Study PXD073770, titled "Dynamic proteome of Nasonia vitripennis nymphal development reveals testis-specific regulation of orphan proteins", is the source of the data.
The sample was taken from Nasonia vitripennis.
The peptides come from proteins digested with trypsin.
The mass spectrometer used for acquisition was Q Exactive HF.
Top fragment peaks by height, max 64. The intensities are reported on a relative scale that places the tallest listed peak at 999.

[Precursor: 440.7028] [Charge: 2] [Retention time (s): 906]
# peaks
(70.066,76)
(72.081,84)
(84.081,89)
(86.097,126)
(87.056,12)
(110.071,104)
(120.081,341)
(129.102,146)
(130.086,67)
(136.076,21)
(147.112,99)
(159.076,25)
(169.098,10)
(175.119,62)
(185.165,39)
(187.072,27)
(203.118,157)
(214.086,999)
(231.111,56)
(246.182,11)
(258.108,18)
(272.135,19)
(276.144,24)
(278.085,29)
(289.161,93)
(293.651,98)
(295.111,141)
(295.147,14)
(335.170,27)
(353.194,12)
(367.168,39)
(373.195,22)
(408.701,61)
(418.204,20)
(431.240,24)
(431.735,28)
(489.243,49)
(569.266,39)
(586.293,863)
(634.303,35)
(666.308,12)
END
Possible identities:
- FM[+15.9949]PAENR - 99%
Chemical formula: C37H57N11O12S
Precursor mass error: +0.2 ppm
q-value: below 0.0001
Protein: Uncharacterized protein (A0A7M7Q3P4)
Position in protein: 922-928
Organism: Nasonia vitripennis
Precursor neutral mass: 879.391 Da
Peaks accounted for:
70.066: immonium P
87.056: immonium N
120.081: immonium F
169.098: internal-PA
175.119: y(1)
231.111: b(2)-CH4SO
272.135: y(2)-NH3
289.161: y(2)
293.651: y(5)++
295.111: b(2)
335.170: y(6)-CH4SO++
367.168: y(6)++
408.701: p-CH4SO++
418.204: y(3)
489.243: y(4)
569.266: y(5)-NH3
586.293: y(5)